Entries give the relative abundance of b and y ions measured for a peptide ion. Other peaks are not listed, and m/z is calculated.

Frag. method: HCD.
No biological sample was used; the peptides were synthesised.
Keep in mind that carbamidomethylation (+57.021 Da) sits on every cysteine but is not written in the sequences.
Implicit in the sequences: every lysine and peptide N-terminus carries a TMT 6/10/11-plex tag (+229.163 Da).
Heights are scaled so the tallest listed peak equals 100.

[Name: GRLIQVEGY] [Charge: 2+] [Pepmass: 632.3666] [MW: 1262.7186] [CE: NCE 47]
     peak_mz    Abund (%)   assignment
     182.081        100.0           y1
     239.103         36.1           y2
     287.192         16.7           b1
     335.234         25.0       b4(2+)
     399.263         72.2       b5(2+)
     443.293         41.7           b2
     448.798          5.6       b6(2+)
     513.319          8.3       b7(2+)
     556.377         16.7           b3
     669.461         44.5           b4
     797.519         30.6           b5
$$$$

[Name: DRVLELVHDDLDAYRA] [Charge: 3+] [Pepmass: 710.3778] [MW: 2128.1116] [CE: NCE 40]
     peak_mz    Abund (%)   assignment
     246.156          9.0           y2
     251.153         15.0       b2(2+)
     345.197         14.0           b1
     357.229          8.0       b4(2+)
     409.219         32.0           y3
     421.750        100.0       b5(2+)
     478.292         51.0       b6(2+)
     480.257         92.0           y4
     501.298          9.0           b2
     527.827         25.0       b7(2+)
     538.244         34.0       y9(2+)
     595.283          7.0           y5
     596.356          9.0       b8(2+)
     653.869         15.0       b9(2+)
     708.367         37.0           y6
     711.383         32.0      b10(2+)
     823.394         47.0           y7
     842.493         53.0           b5
     892.968          7.0      y15(2+)
     955.577         33.0           b6
    1054.646         26.0           b7
    1075.480         31.0           y9
$$$$

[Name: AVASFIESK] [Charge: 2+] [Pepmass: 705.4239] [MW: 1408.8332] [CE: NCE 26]
     peak_mz    Abund (%)   assignment
     301.207          0.4           b1
     376.276          0.2           y1
     400.276          0.7           b2
     463.308          0.6           y2
     471.313          0.5           b3
     558.345          0.3           b4
     592.350          0.4           y3
     705.413        100.0           b5
     818.497          0.3           b6
     852.503          0.2           y5
     939.535          0.5           y6
     947.540          0.4           b7
    1010.572          0.6           y7
    1034.572          0.1           b8
    1109.640          0.4           y8
$$$$

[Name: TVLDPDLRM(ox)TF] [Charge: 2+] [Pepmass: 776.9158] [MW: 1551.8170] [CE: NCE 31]
     peak_mz    Abund (%)   assignment
     267.134          1.0           y2
     331.218          9.0           b1
     430.286         11.0           b2
     543.370          8.0           b3
     570.335          4.0       b8(2+)
     658.397        100.0           b4
     683.354         28.0           y5
     694.376          1.0      b10(2+)
     870.477         42.0           b6
     895.434         20.0           y7
     983.561          2.0           b7
$$$$

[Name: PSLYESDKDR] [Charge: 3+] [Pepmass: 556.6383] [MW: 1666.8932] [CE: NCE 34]
     peak_mz    Abund (%)   assignment
     175.119         97.0           y1
     324.206         75.0       y3(2+)
     381.719          4.0       y4(2+)
     414.255          8.0           b2
     425.235         50.0       y5(2+)
     527.339         22.0           b3
     571.288          6.0       y7(2+)
     671.346          6.0       y9(2+)
     689.885          9.0       b8(2+)
     690.402         18.0           b4
     747.398        100.0       b9(2+)
     819.445         20.0           b5
    1021.504         15.0           b7
$$$$